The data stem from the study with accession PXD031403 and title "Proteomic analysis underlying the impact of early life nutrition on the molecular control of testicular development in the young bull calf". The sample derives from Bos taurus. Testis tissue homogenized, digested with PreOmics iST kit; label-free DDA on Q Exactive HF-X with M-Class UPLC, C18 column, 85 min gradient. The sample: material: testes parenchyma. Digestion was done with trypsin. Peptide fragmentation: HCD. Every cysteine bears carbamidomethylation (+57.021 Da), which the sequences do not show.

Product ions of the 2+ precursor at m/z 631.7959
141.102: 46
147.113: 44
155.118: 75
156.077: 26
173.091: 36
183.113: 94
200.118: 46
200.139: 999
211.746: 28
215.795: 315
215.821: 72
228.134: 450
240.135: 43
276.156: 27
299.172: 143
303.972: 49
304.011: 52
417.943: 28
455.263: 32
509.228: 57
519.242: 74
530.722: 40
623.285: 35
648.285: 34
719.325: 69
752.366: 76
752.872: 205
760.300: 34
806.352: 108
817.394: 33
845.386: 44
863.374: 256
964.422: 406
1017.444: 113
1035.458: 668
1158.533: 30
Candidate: NIATGSAENEEK (confident)
PTMs: none | Formula: C50H83N15O23 | Calculated monoisotopic mass: 1261.5786 Da | Mass error: -1.1 ppm | Share of listed intensity explained: 72% | Bonds covered: 9 of 11 | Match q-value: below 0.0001 | Protein match: C-Jun-amino-terminal kinase-interacting protein 4 (SPAG9, A0A3Q1NAH5) | Species: Bos taurus | Precursor neutral mass: 1261.577 Da | Stretches of unproven order: N1-I2, N9-E10
Explained peaks: 147.113 y(1) | 276.156 y(2) | 519.242 y(4) | 648.285 y(5) | 719.325 y(6) | 806.352 y(7) | 863.374 y(8) | 964.422 y(9) | 1035.458 y(10) | 228.134 b(2) | 299.172 b(3) | 1017.444 y(10)-H2O | 509.228 y(10)-H2O 2+ | 200.139 a(2) | 623.285 prec-NH3 2+ | 173.091 int(AT)